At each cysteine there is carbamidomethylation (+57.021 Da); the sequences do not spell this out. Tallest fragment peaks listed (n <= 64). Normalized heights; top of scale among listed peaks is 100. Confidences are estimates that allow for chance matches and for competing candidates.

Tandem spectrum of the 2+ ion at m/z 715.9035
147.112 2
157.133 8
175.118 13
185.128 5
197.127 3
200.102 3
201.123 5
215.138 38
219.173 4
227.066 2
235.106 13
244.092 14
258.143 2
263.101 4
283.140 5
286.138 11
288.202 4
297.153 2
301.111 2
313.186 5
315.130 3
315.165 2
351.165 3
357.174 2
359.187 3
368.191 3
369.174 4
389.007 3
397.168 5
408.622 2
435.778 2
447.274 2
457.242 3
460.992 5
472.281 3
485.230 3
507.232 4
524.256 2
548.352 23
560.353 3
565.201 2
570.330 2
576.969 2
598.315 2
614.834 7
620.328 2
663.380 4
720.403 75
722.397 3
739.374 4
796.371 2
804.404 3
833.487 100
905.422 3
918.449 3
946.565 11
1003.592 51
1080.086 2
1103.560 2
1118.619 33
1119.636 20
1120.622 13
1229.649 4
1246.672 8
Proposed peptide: IAQN[+0.9840]GILGDFIIR (firm)
Formula: C65H107N17O19; Calculated monoisotopic mass: 1429.7929 Da; Precursor error: -0.3 ppm; Matched intensity: 70%; Bonds covered: 10 of 12; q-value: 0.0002; Measured neutral mass: 1429.792 Da
Labelled peaks:
- y1, 175.12
- y2, 288.20
- y4, 548.35
- y5, 663.38
- y6, 720.40
- y7, 833.49
- y8, 946.57
- y9, 1003.59
- y10, 1118.62
- y11, 1246.67
- b2, 185.13
- b3, 313.19
- b5, 485.23
- b6, 598.32
- y11-NH3, 1229.65
- y11-H2O²⁺, 614.83
- a2, 157.13
- a5, 457.24
- int(AQ), 200.10
- int(DF-CO), 235.11
- int(QN[+0.9840]), 244.09
- int(DF), 263.10
- int(N[+0.9840]GI), 286.14
- int(QN[+0.9840]G), 301.11
- int(AQN[+0.9840]), 315.13

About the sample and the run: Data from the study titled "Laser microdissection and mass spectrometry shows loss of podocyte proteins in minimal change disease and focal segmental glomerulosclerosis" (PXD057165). The sample originates from Homo sapiens. Sample conditions: material: kidney glomeruli (laser-microdissected, FFPE biopsy); clinical group: control (time zero kidney transplant). The digesting enzyme was trypsin. Recorded on Q Exactive.